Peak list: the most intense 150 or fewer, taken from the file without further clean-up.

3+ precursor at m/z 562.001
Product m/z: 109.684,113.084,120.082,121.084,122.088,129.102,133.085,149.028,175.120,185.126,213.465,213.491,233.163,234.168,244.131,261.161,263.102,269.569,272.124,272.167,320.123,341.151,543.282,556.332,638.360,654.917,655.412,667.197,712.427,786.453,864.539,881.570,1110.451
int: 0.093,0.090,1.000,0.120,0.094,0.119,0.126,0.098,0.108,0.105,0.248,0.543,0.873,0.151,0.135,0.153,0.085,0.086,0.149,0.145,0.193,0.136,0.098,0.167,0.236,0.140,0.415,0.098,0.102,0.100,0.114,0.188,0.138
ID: IFDGVSLALLVGARPR
Conf.: 90%
Modifications: none
Elemental formula: C77H130N22O20
Calculated monoisotopic mass: 1682.9832 Da
Cleavages seen: 7 of 15
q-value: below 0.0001
Source protein: Malate dehydrogenase (mdh, P9WK13)
Position in protein: 78-93
Organism: Mycobacterium tuberculosis
Stretches of unproven order: I1-F2, G4-A8, G12-R14
Fragment matches: 120.082 is imm(F); 121.084 is imm(F) isotope; 175.120 is y1; 233.163 is a2; 234.168 is a2 isotope; 244.131 is int GVS; 261.161 is b2; 263.102 is int FD; 272.124 is int DGV; 272.167 is y2; 556.332 is y5; 654.917 is y13 2+; 655.412 is y6; 712.427 is y14 2+; 864.539 is y8-NH3; 881.570 is y8

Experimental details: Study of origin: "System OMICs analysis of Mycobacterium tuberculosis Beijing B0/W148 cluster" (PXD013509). The sample was sourced from Mycobacterium tuberculosis. Peptides were generated by digestion with trypsin. Acquired on Q Exactive.